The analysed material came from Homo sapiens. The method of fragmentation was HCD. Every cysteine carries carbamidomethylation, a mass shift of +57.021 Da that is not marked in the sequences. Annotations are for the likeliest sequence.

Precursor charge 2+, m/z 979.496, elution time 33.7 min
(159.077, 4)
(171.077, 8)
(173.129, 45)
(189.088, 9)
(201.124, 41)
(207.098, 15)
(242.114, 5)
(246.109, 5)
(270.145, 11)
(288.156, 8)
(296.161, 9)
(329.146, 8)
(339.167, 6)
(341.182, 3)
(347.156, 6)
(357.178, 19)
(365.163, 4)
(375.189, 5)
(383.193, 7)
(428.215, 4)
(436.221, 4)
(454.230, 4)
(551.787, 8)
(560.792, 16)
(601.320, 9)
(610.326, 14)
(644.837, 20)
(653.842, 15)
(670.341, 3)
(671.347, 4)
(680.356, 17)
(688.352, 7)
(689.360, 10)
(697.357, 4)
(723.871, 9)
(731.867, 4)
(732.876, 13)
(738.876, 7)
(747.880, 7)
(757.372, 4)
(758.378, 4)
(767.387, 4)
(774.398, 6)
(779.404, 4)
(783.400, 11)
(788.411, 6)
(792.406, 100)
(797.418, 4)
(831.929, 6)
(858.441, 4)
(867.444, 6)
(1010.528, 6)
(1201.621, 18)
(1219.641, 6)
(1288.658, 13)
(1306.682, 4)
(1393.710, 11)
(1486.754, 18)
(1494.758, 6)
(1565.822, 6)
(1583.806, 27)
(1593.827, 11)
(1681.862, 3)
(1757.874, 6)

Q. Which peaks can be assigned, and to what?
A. 159.077 is int(SA); 173.129 is a2; 189.088 is y2-H2O; 201.124 is b2; 207.098 is y2; 242.114 is int(PGS); 246.109 is int(SAS); 270.145 is b3-H2O; 288.156 is b3; 296.161 is int(PPT); 347.156 is y4-H2O; 357.178 is b4-H2O; 375.189 is b4; 383.193 is int(SPPT); 454.230 is b5-H2O; 670.341 is b7; 688.352 is b15-H2O²⁺; 697.357 is b15²⁺; 738.876 is b16-H2O²⁺; 747.880 is b16²⁺; 757.372 is b8; 783.400 is y17-H2O²⁺; 788.411 is b17-H2O²⁺; 792.406 is y17²⁺; 797.418 is b17²⁺; 831.929 is b18-H2O²⁺; 867.444 is b19-H2O²⁺; 1010.528 is b10; 1201.621 is y13; 1288.658 is y14; 1393.710 is b15; 1486.754 is y16; 1494.758 is b16; 1565.822 is a17; 1583.806 is y17; 1593.827 is b17; 1757.874 is y19

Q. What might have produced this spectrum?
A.
1. TVSSPPTSPRPGSAATVSAST	0.99

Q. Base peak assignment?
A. The peak at m/z 792.406 comes from y17²⁺, that is, the last 17 residues (PPTSPRPGSAATVSAST), charge 2+.

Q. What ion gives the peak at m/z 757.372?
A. Identity of m/z 757.372: b8 - the first 8 residues (TVSSPPTS), charge 1+.

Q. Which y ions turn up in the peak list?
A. y2, y13, y14, y16, y17 and y19.

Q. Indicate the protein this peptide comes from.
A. Signal recognition particle subunit SRP72 (SRP72, O76094), residues 618 to 638.